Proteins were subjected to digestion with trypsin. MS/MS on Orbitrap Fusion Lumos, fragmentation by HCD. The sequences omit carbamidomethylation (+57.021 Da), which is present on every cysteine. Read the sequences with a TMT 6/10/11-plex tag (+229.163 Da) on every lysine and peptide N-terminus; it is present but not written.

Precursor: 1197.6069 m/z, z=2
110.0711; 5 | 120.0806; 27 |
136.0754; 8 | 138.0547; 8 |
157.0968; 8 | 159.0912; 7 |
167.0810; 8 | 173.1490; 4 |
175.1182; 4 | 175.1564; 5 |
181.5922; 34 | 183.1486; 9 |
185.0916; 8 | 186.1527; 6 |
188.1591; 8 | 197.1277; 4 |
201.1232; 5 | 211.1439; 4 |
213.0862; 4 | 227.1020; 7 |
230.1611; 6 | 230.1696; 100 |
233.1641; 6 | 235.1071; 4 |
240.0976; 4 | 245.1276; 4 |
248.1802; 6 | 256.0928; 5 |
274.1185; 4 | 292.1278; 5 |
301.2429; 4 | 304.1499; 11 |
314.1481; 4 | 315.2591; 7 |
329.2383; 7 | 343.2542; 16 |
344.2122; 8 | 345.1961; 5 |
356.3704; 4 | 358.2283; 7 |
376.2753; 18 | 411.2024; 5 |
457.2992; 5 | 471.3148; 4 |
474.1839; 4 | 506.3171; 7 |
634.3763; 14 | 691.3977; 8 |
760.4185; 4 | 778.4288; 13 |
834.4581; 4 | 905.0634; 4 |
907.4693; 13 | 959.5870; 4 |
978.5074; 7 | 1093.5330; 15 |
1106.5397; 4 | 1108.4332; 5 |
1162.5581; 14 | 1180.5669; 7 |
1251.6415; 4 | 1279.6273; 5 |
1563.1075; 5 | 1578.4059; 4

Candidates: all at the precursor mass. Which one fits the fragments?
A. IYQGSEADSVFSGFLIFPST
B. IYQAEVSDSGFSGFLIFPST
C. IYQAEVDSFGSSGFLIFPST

The answer is IYQGSEADSVFSGFLIFPST, option A.

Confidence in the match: firm
Annotation: 120.08 immonium F, 136.08 immonium Y, 230.17 cleaved tag, 274.12 internal FSG-H2O, 292.13 internal FSG, 304.15 y3, 315.26 a1, 343.25 b1, 506.32 b2, 634.38 b3, 691.40 b4, 760.42 b5-H2O, 778.43 b5, 907.47 b6, 978.51 b7, 1093.53 b8, 1162.56 b9-H2O, 1180.57 b9, 1251.64 a10, 1279.63 b10